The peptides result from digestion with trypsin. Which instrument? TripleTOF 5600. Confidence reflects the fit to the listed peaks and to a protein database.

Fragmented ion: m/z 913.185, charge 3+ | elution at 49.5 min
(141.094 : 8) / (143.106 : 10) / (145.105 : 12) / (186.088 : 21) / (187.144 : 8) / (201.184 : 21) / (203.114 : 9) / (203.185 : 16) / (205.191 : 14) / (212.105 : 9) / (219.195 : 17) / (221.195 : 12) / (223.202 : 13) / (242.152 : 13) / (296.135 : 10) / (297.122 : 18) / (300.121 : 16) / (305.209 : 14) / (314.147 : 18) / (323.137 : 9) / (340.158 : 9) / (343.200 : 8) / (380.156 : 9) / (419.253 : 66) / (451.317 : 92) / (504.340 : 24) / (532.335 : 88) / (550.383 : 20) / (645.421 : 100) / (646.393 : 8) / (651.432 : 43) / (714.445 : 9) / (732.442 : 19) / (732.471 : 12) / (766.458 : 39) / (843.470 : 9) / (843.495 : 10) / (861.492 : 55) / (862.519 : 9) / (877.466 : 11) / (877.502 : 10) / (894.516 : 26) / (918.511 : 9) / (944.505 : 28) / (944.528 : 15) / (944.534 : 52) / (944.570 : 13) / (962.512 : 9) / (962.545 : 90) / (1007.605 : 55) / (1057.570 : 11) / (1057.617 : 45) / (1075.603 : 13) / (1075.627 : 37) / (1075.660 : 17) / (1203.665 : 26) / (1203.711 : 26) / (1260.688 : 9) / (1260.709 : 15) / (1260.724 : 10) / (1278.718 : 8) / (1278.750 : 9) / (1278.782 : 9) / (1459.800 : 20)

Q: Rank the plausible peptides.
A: (+304.21)-NIISETIQGQAGTILQDTVK(+304.21) [very high]

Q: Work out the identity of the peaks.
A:
m/z 186.088: int QG
m/z 305.209: tag ion
m/z 314.147: int QGQ
m/z 419.253: b1+
m/z 451.317: y1+
m/z 504.340: a2+
m/z 532.335: b2+
m/z 550.383: y2+
m/z 645.421: b3+
m/z 651.432: y3+
m/z 714.445: b4-H2O+
m/z 766.458: y4+
m/z 843.495: b5-H2O+
m/z 861.492: b5+
m/z 894.516: y5+
m/z 944.534: b6-H2O+
m/z 962.545: b6+
m/z 1007.605: y6+
m/z 1057.617: b7-H2O+
m/z 1075.627: b7+
m/z 1260.709: b9+
m/z 1278.750: y9+
m/z 1459.800: b11+

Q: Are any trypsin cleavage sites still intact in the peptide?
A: Missed cleavages: none.

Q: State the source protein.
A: AP complex subunit beta (AP4B1, A0ABI8ACU0), residues 629 to 648.

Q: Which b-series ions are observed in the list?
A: b1, b2, b3, b5, b6, b7, b9 and b11.